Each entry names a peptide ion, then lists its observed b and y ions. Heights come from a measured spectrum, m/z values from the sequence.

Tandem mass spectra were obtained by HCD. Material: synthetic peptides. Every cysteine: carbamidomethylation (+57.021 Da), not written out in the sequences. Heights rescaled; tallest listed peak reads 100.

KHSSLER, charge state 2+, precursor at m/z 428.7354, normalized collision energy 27
[728.369, 33] = y6+
[682.352, 1] = b6+
[591.310, 57] = y5+
[504.278, 8] = y4+
[364.688, 100] = y6++
[266.161, 7] = b2+
[175.119, 9] = y1+

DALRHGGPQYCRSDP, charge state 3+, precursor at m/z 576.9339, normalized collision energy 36
[1022.436, 9] = y8+
[925.383, 32] = y7+
[807.384, 44] = y14++
[807.366, 44] = b14++
[797.325, 81] = y6+
[771.865, 35] = y13++
[749.852, 14] = b13++
[715.323, 21] = y12++
[707.358, 100] = b7+
[706.336, 9] = b12++
[650.337, 20] = b6+
[634.261, 36] = y5+
[593.315, 31] = b5+
[548.270, 5] = b10++
[511.722, 19] = y8++
[474.231, 12] = y4+
[466.738, 40] = b9++
[456.257, 39] = b4+
[402.709, 18] = b8++
[354.183, 68] = b7++
[325.672, 31] = b6++
[297.161, 20] = b5++
[231.098, 6] = y2+
[187.071, 16] = b2+
[116.071, 70] = y1+

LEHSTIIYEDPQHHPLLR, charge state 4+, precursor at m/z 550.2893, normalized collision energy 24
[957.504, 2] = b8+
[850.905, 1] = b14++
[794.441, 24] = b7+
[782.376, 1] = b13++
[772.458, 2] = y6+
[759.397, 18] = y12++
[702.855, 100] = y11++
[695.689, 2] = y17+++
[681.357, 42] = b6+
[652.674, 13] = y16+++
[621.323, 44] = y10++
[606.988, 2] = y15+++
[568.273, 10] = b5+
[556.802, 31] = y9++
[543.777, 1] = b9++
[506.600, 13] = y12+++
[499.288, 44] = y8++
[498.340, 8] = y4+
[479.256, 3] = b8++
[468.905, 33] = y11+++
[467.225, 1] = b4+
[450.762, 1] = y7++
[414.551, 3] = y10+++
[397.724, 5] = b7++
[386.732, 1] = y6++
[380.193, 3] = b3+
[371.537, 6] = y9+++
[341.182, 4] = b6++
[333.195, 7] = y8+++
[249.674, 4] = y4++
[243.134, 3] = b2+
[175.119, 3] = y1+

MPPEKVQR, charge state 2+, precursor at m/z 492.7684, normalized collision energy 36
[853.489, 19] = y7+
[756.436, 100] = y6+
[659.383, 15] = y5+
[530.341, 14] = y4+
[427.248, 44] = y7++
[378.722, 20] = y6++
[229.101, 4] = b2+
[175.119, 17] = y1+

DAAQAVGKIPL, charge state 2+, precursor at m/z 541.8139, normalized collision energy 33
[854.473, 22] = b9+
[825.519, 1] = y8+
[741.389, 3] = b8+
[697.461, 4] = y7+
[626.424, 4] = y6+
[613.294, 4] = b7+
[556.273, 9] = b6+
[527.355, 7] = y5+
[457.204, 18] = b5+
[413.263, 1] = y8++
[386.167, 8] = b4+
[342.239, 5] = y3+
[313.715, 1] = y6++
[258.108, 11] = b3+
[229.155, 100] = y2+
[187.071, 22] = b2+
[132.102, 1] = y1+

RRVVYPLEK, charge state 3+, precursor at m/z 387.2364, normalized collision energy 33
[884.547, 2] = b7+
[771.462, 2] = b6+
[674.410, 9] = b5+
[649.356, 1] = y5+
[511.346, 3] = b4+
[507.298, 28] = b8++
[486.292, 6] = y4+
[442.777, 52] = b7++
[412.278, 1] = b3+
[389.239, 2] = y3+
[386.235, 96] = b6++
[337.708, 100] = b5++
[313.210, 2] = b2+
[276.155, 5] = y2+
[256.177, 11] = b4++
[243.650, 1] = y4++
[206.643, 3] = b3++
[157.108, 6] = b2++
[147.113, 23] = y1+

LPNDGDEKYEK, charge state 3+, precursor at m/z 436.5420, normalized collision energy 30
[1097.475, 16] = y9+
[983.432, 15] = y8+
[869.400, 5] = b8+
[868.405, 13] = y7+
[696.356, 6] = y5+
[612.262, 12] = b6+
[597.767, 100] = y10++
[567.314, 6] = y4+
[549.241, 27] = y9++
[492.219, 13] = y8++
[440.214, 6] = b4+
[439.219, 16] = y3+
[434.706, 6] = y7++
[348.682, 22] = y5++
[276.155, 6] = y2+
[211.144, 5] = b2+
[147.113, 20] = y1+

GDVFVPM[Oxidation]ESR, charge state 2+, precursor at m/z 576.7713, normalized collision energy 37
[881.419, 17] = y7+
[734.350, 20] = y6+
[635.282, 100] = y5+
[538.229, 5] = y4+
[518.261, 1] = b5+
[419.193, 20] = b4+
[391.194, 17] = y3+
[318.145, 27] = y5++
[272.124, 75] = b3+
[262.151, 29] = y2+
[175.119, 11] = y1+
[173.056, 7] = b2+

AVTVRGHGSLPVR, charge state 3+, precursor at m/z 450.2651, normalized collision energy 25
[978.559, 1] = y9+
[978.548, 1] = b10+
[865.464, 1] = b9+
[822.458, 1] = y8+
[778.432, 1] = b8+
[721.410, 1] = b7+
[639.375, 6] = y12++
[628.378, 5] = y6+
[589.841, 100] = y11++
[587.838, 1] = b12++
[584.352, 1] = b6+
[571.356, 2] = y5+
[539.317, 7] = y10++
[538.304, 1] = b11++
[527.330, 1] = b5+
[489.783, 4] = y9++
[489.778, 4] = b10++
[484.324, 1] = y4+
[433.236, 3] = b9++
[411.733, 1] = y8++
[389.720, 2] = b8++
[383.222, 1] = y7++
[371.240, 6] = y3+
[361.209, 3] = b7++
[314.692, 1] = y6++
[274.187, 1] = y2+
[272.160, 1] = b3+
[242.666, 1] = y4++
[186.124, 1] = y3++
[175.119, 2] = y1+
[171.113, 9] = b2+

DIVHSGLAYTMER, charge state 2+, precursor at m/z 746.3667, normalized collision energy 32
[1263.615, 7] = y11+
[1164.547, 38] = y10+
[1057.531, 1] = b10+
[1027.488, 100] = y9+
[956.484, 1] = b9+
[940.456, 51] = y8+
[883.434, 8] = y7+
[793.420, 3] = b8+
[770.350, 17] = y6+
[722.383, 3] = b7+
[699.313, 9] = y5+
[688.853, 3] = y12++
[632.311, 12] = y11++
[609.299, 3] = b6+
[582.777, 63] = y10++
[552.278, 8] = b5+
[536.250, 4] = y4+
[465.246, 15] = b4+
[435.202, 2] = y3+
[328.187, 3] = b3+
[304.162, 1] = y2+
[229.118, 24] = b2+
[175.119, 10] = y1+

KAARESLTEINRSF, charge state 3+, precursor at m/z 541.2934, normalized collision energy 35
[1195.595, 1] = y10+
[1066.553, 2] = y9+
[986.527, 4] = b9+
[979.521, 1] = y8+
[866.437, 22] = y7+
[857.484, 2] = b8+
[765.389, 30] = y6+
[756.436, 8] = b7+
[747.389, 100] = y13++
[728.897, 1] = b13++
[711.870, 25] = y12++
[685.381, 3] = b12++
[676.352, 2] = y11++
[643.352, 4] = b6+
[636.346, 41] = y5+
[607.330, 1] = b11++
[550.309, 1] = b10++
[523.262, 41] = y4+
[493.767, 9] = b9++
[433.722, 3] = y7++
[429.246, 7] = b8++
[427.278, 1] = b4+
[409.219, 6] = y3+
[378.722, 9] = b7++
[322.180, 6] = b6++
[318.677, 2] = y5++
[278.664, 1] = b5++
[271.176, 1] = b3+
[253.118, 7] = y2+
[200.139, 2] = b2+
[166.086, 30] = y1+

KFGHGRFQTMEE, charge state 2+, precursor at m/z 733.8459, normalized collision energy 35
[1338.590, 46] = y11+
[1191.521, 100] = y10+
[1190.589, 10] = b10+
[1134.500, 30] = y9+
[1059.548, 8] = b9+
[997.441, 65] = y8+
[958.501, 13] = b8+
[940.419, 8] = y7+
[830.442, 13] = b7+
[669.798, 15] = y11++
[660.319, 46] = b11++
[595.798, 39] = b10++
[567.753, 16] = y9++
[530.278, 38] = b9++
[527.273, 7] = b5+
[479.754, 17] = b8++
[470.251, 27] = b4+
[408.144, 6] = y3+
[333.192, 12] = b3+
[277.103, 13] = y2+
[276.171, 16] = b2+
[148.060, 35] = y1+

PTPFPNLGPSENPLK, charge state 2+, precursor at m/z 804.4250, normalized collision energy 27
[1409.742, 12] = y13+
[1312.690, 5] = y12+
[1251.600, 3] = b12+
[1165.621, 59] = y11+
[1068.568, 7] = y10+
[954.525, 8] = y9+
[841.441, 25] = y8+
[784.420, 10] = y7+
[767.409, 7] = b7+
[755.899, 18] = y14++
[705.375, 100] = y13++
[656.848, 15] = y12++
[583.314, 63] = y11++
[540.282, 2] = b5+
[471.293, 6] = y4+
[443.229, 19] = b4+
[357.250, 9] = y3+
[296.160, 3] = b3+
[260.197, 2] = y2+
[199.108, 20] = b2+
[147.113, 7] = y1+

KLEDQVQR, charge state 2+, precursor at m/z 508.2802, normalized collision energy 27
[887.458, 86] = y7+
[841.441, 5] = b7+
[774.374, 100] = y6+
[713.383, 5] = b6+
[645.331, 29] = y5+
[614.314, 2] = b5+
[530.305, 41] = y4+
[486.256, 23] = b4+
[444.233, 3] = y7++
[402.246, 6] = y3+
[371.229, 8] = b3+
[303.178, 6] = y2+
[242.186, 13] = b2+
[175.119, 10] = y1+